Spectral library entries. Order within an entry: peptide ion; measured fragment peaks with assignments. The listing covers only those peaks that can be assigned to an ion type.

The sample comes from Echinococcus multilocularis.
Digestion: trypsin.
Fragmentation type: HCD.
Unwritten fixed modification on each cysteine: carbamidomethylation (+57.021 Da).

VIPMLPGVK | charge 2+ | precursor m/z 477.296
picco 70.066: 67 <imm. P>
picco 72.082: 39 <imm. V>
picco 84.082: 20 <imm. K-NH3>
picco 86.097: 100 <imm. L/I>
picco 129.102: 21 <y1-H2O>
picco 130.087: 11 <y1-NH3>
picco 147.113: 20 <y1>
picco 157.097: 19 <int GV>
picco 183.149: 13 <int IP-CO>
picco 185.165: 39 <a2>
picco 201.106: 12 <int PM-CO>
picco 211.144: 10 <int IP>
picco 213.160: 8 <b2>
picco 229.100: 18 <int PM>
picco 254.150: 7 <int PGV>
picco 342.184: 7 <int IPM>
picco 371.221: 16 <y7²⁺>
picco 400.256: 42 <y4>
picco 513.341: 13 <y5>
picco 644.380: 10 <y6>
picco 741.433: 11 <y7>
P(correct): 99%